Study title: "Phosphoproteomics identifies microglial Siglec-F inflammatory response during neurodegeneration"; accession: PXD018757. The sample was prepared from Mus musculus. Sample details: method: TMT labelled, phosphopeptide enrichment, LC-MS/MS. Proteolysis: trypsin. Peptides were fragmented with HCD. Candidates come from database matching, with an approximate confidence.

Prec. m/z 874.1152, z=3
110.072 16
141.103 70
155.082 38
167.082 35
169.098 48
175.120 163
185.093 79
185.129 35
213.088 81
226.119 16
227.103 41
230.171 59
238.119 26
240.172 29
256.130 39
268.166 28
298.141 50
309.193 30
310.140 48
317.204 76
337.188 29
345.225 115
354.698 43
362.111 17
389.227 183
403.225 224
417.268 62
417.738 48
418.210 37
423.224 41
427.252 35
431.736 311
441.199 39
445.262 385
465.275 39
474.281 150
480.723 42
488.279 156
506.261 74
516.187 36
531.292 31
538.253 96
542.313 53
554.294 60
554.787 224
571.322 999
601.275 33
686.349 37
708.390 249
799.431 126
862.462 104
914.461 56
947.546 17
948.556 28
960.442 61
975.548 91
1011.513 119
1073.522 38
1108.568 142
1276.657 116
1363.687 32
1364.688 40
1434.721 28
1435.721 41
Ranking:
1. [+229.1629]-SQPPS[+79.9663]PGLIASPAPPDLDPEAVR (confident, 99%)
PTMs: a TMT 6/10/11-plex tag on the N-terminus and phosphorylation on S5; Formula: C110[13C]4H184N28[15N]O39P; Calculated monoisotopic mass: 2619.3148 Da; Precursor error: +3.4 ppm; Bonds covered: 16 of 22; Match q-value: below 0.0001; Protein match: Rootletin (Crocc, Q8CJ40); Position in protein: 1479-1501; Taxon: Mus musculus; Observed mass: 2619.324 Da
Fragment annotation: 141.103 (int(PA-CO)), 155.082 (int(PG)), 167.082 (int(SP-H2O)), 169.098 (int(PA)), 175.120 (y1+), 185.093 (int(SP)), 185.129 (int(IA)), 213.088 (int(PD)), 226.119 (int(QP)), 227.103 (int(PE)), 230.171 (tag ion), 238.119 (int(ASP-H2O)), 256.130 (int(ASP)), 268.166 (int(PGL)), 298.141 (int(PEA)), 310.140 (int(PPD)), 317.204 (b1+), 345.225 (y3+), 362.111 (int(PPS[+79.9663])), 417.268 (a2+), 423.224 (int(PPDL)), 427.252 (b2-H2O+), 441.199 (int(PDLD)), 445.262 (b2+), 506.261 (y9++), 516.187 (int(PPS[+79.9663]PG)), 538.253 (int(PPDLD)), 542.313 (b3+), 554.294 (y5-NH3+), 554.787 (y10++), 571.322 (y5+), 686.349 (y6+), 708.390 (b5-H3PO4+), 799.431 (y7+), 862.462 (b7-H3PO4+), 914.461 (y8+), 960.442 (b7+), 975.548 (b8-H3PO4+), 1011.513 (y9+), 1073.522 (b8+), 1108.568 (y10+), 1276.657 (y12+), 1363.687 (y13+), 1364.688 (y13+ isotope), 1434.721 (y14+), 1435.721 (y14+ isotope)